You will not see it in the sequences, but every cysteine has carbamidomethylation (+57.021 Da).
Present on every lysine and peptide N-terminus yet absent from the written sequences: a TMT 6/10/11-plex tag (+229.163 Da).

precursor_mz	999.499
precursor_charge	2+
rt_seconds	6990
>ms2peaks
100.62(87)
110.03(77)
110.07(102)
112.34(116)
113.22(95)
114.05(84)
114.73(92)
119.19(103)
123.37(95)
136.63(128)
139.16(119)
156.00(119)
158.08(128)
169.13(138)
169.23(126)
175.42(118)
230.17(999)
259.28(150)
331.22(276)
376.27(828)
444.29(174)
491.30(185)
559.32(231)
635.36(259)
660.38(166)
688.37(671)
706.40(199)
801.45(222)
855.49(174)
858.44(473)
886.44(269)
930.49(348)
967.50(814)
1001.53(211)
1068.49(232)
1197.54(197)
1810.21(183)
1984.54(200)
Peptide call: TVEEIEACMAGSDK
Conf.: almost certain
Calculated monoisotopic mass: 1996.9851 Da
Bonds covered: 10 of 13
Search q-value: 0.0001
Protein's organism: Felis catus
Measured neutral mass: 1996.983 Da
Residues whose order the peaks leave open: V2-E3, C8-M9, G11-S12
Interpreted peaks:
- whole tag, 230.17
- y1, 376.27
- b4, 688.37
- b6, 930.49
- b1, 331.22
- y4, 635.36
- y8, 1068.49
- b3, 559.32
- b5, 801.45
- b7, 1001.53
- y5, 706.40
- y9, 1197.54
- y2, 491.30
- a4, 660.38

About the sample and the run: Sampled organism(s): Felis catus. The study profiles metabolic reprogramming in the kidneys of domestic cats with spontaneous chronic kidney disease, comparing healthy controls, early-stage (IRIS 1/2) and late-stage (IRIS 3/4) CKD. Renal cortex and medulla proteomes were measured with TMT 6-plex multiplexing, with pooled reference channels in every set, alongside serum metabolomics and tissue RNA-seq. Experimental condition: material: kidney cortex. Proteins were proteolysed with trypsin. Acquired on Orbitrap Fusion Lumos.